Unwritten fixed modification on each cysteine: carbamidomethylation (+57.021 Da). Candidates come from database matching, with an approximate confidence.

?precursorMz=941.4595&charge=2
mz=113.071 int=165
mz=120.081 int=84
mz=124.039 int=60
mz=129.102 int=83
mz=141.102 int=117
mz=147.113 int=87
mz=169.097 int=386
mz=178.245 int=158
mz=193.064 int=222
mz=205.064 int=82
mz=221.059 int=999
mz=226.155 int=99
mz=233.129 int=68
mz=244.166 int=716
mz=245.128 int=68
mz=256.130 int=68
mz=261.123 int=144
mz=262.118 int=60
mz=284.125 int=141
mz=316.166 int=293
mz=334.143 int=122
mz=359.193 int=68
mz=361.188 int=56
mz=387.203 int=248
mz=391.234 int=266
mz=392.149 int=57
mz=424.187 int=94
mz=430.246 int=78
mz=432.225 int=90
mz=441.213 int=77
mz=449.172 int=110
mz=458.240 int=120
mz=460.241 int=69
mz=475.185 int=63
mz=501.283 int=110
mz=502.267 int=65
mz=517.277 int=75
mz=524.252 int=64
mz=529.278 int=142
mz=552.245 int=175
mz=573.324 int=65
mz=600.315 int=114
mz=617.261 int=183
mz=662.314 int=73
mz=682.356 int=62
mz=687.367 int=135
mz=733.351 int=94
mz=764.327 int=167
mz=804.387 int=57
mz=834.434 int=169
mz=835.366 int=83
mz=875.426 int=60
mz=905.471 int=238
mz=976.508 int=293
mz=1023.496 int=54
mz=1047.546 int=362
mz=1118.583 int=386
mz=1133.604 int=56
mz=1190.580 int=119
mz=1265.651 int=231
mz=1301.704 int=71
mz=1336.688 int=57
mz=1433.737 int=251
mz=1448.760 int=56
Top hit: GM(+31.99)LDPAFAAAAFNLTDPK
Confidence: 0.90
Runners-up: none found
Modified residues: dioxidation on M2; Monoisotopic mass: 1880.8978 Da; Mass error: +3.5 ppm; Bonds covered: 16 of 17; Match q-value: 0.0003; Measured neutral mass: 1880.904 Da; Residues whose order the peaks leave open: G1-M2
Peak labels:
221.059	b2
244.166	y2
1118.583	y11
169.097	int PA
1047.546	y10
316.166	int PAF
976.508	y9
1433.737	y14
387.203	int PAFA
905.471	y8
1265.651	y12
193.064	a2
617.261	b6
834.434	y7
764.327	b7
529.278	int PAFAAA
284.125	int DPA
687.367	y6
334.143	b3
458.240	int PAFAA
141.102	int PA-CO
449.172	b4
226.155	y2-H2O
147.113	y1
120.081	imm(F)
129.102	y1-H2O
835.366	b8
460.241	y4
359.193	y3
573.324	y5
262.118	int FN
1336.688	y13
392.149	int M(+31.99)LD
361.188	int AFAA

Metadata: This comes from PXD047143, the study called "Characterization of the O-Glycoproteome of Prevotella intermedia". Species of origin: Prevotella intermedia ATCC 25611 = DSM 20706. Sample conditions: strain: ATCC 25611. The peptides result from digestion with trypsin. The peptides were measured on Orbitrap Fusion Lumos.